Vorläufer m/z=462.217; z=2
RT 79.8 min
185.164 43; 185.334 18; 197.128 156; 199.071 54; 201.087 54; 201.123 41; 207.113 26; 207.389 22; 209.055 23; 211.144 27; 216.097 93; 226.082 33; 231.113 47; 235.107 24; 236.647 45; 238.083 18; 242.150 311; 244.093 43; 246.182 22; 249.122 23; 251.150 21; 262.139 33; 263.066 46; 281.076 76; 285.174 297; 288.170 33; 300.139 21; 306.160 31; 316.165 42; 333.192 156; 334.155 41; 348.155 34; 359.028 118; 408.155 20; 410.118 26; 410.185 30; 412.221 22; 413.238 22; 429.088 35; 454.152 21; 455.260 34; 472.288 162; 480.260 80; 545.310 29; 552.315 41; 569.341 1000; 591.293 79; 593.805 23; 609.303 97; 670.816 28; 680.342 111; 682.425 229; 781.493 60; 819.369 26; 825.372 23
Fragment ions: 216.097 a2; 226.082 b2-H2O; 244.093 b2; 316.165 y2-NH3; 333.192 y2; 480.260 y3; 591.293 y4-H2O; 609.303 y4; 680.342 y5
Likeliest peptide: NEAEFWK
Confidence: high, 99%
Formula: C43H58N10O13 | Share of listed intensity explained: 17% | Bond coverage: 4 of 6 | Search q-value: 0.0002 | From protein: Lipoprotein (CT1178, Q8KD76) | Position in protein: 265-271
Further peaks fit a co-eluting peptide: AAVLPPTVR (2+, m/z 462.29): 242.150 b3; 472.288 y4; 569.341 y5; 682.425 y6; 781.493 y7

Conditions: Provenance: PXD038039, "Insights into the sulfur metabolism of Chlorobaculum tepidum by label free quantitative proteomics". The sample comes from Chlorobaculum tepidum TLS. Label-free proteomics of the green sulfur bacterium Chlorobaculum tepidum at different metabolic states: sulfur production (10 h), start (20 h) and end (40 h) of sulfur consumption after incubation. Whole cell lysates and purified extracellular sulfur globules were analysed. Lysis in S-TRAP buffer, TCEP/IAA, S-TRAP digestion, C18 desalting; nanoLC (C18, 45 min gradient for globules, 180 min for cells) on Orbitrap Fusion Lumos, DDA, HCD. Sample details: material: whole cell lysate; time: 20 hours post incubation. Proteolysis: trypsin. Spectra were acquired by HCD fragmentation.